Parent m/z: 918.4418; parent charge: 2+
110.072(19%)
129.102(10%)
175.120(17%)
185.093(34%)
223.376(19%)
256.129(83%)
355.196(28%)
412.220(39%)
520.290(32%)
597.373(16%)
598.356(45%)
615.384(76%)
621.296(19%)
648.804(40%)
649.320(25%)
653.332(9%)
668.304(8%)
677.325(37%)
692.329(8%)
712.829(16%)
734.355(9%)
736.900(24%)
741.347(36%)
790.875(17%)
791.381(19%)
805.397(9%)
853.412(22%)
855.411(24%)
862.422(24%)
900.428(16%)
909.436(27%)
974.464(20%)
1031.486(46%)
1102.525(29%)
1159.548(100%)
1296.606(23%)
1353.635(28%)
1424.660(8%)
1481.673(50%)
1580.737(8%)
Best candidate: (ac)-AAAVGAGHGAGGPGAASSSGGAR, probability 99%
Modifications: acetylation on the N-terminus
Molecular formula: C73H118N28O28
Theoretical neutral mass: 1834.8670 Da
Precursor mass error: +1.1 ppm
Protein match: Solute carrier family 35 member E1 (SLC35E1, Q96K37)
Position in protein: 3-25
Protein's organism: Homo sapiens
Ion assignments: 175.120 is y1 +R, 621.296 is y7, 692.329 is y8 +A, 974.464 is y12, 1031.486 is y13 +G, 1102.525 is y14 +A, 1159.548 is y15 +G, 1296.606 is y16 +H, 648.804 is y16++, 1353.635 is y17 +G, 1424.660 is y18 +A, 712.829 is y18++, 1481.673 is y19 +G, 741.347 is y19++, 1580.737 is y20 +V, 790.875 is y20++, 185.093 is b2 +(ac)-AA, 256.129 is b3 +A, 355.196 is b4 +V, 412.220 is b5 +G, 677.325 is b8 +AGH, 734.355 is b9 +G, 805.397 is b10 +A, 862.422 is b11 +G, 900.428 is y11-NH3, 668.304 is y17-H2O++, 853.412 is y22-NH3++, 909.436 is precursor-H2O++, 110.072 is imm. H, 791.381 is y20++ 13C

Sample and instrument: This sample is of Homo sapiens origin. Recorded for this sample: material: liver tissue; method: LC-MS/MS, Q Exactive HF. Fragmentation mode: HCD.